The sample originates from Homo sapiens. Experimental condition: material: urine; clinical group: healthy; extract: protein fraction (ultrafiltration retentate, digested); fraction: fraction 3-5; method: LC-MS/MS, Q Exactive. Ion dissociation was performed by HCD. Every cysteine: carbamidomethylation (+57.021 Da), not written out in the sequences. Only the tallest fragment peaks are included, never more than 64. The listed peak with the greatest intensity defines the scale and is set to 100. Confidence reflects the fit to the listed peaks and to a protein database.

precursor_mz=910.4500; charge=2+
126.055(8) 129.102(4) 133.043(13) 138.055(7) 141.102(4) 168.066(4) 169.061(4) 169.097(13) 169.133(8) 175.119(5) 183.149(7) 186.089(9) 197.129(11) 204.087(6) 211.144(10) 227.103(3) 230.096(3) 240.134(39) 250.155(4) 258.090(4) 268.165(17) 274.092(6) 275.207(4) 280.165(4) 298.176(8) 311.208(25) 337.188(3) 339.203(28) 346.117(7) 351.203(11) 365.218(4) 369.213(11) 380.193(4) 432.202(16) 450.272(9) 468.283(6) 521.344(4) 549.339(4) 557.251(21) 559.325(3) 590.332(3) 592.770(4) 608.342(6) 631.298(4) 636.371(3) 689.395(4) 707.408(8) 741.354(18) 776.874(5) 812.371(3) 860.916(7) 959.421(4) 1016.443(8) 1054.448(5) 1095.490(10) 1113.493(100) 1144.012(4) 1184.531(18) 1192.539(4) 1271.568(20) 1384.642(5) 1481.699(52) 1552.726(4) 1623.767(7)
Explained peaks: y10+ at 1113.493, y14+ at 1481.699, int(PAA) at 240.134, b4+ at 339.203, a4+ at 311.208, y10++ at 557.251, y12+ at 1271.568, y11+ at 1184.531, y14++ at 741.354, b3+ at 268.165, y3+ at 432.202, int(PA) at 169.097, imm C(cam) at 133.043, b2+ at 197.129, int(APLS) at 369.213, int(PL) at 211.144, int(PAAPL) at 450.272, b8+ at 707.408, y9+ at 1016.443, int(PLS) at 298.176, a2+ at 169.133, int(PL-CO) at 183.149, y16+ at 1623.767, y17++ at 860.916, y13+ at 1384.642, y15++ at 776.874, y1+ at 175.119, b8-H2O+ at 689.395, b6+ at 549.339, b3-H2O+ at 250.155, int(PA-CO) at 141.102, y5+ at 631.298, int(PLS-H2O) at 280.165, y15+ at 1552.726, int(PC) at 258.090, y8+ at 959.421, a6+ at 521.344, y11++ at 592.770, int(PAAP) at 337.188, b7+ at 636.371, int(PC-CO) at 230.096
Candidates, best first:
* VPAAPLSAPGPCAAQPCR - high
Mods: only the fixed ones; Chemical formula: C77H126N24O23S2; Calculated monoisotopic mass: 1818.8869 Da; Matched intensity: 81%; Bond coverage: 13 of 17; Protein match: Delta and Notch-like epidermal growth factor-related receptor (DNER, Q8NFT8); Location: 37-54; Protein's organism: Homo sapiens